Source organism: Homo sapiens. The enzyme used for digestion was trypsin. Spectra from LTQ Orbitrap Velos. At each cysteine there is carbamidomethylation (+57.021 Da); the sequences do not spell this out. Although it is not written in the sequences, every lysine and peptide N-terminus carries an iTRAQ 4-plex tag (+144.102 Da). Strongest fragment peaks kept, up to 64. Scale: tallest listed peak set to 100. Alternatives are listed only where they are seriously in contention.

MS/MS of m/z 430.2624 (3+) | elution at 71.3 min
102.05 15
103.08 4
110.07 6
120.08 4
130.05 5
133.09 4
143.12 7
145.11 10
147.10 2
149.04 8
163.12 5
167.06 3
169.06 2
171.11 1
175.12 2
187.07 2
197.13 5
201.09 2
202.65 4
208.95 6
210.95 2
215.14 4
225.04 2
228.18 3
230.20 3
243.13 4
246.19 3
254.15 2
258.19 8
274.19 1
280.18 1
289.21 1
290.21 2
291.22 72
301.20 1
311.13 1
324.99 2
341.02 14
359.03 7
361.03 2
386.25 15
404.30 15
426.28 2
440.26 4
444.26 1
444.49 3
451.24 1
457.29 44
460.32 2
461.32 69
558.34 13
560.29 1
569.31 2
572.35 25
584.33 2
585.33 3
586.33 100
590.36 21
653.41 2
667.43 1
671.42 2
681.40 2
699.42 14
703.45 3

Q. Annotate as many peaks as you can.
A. 291.22 (y1+) | 404.30 (y2+) | 202.65 (y2++) | 461.32 (y3+) | 590.36 (y4+) | 703.45 (y5+) | 258.19 (b1+) | 386.25 (b2+) | 457.29 (b3+) | 586.33 (b4+) | 699.42 (b5+) | 274.19 (y1-NH3+) | 572.35 (y4-H2O+) | 440.26 (b3-NH3+) | 569.31 (b4-NH3+) | 681.40 (b5-H2O+) | 230.20 (a1+) | 558.34 (a4+) | 671.42 (a5+) | 143.12 (GL-CO internal) | 169.06 (EG-H2O internal) | 171.11 (GL internal) | 187.07 (EG internal) | 201.09 (AE internal) | 215.14 (EI-CO internal) | 243.13 (EI internal) | 102.05 (imm(E)) | 145.11 (whole tag)

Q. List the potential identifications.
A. LQAEIEGLK
Confidence: almost certain

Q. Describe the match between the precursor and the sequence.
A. Expected m/z 430.2620; deviation +0.9 ppm.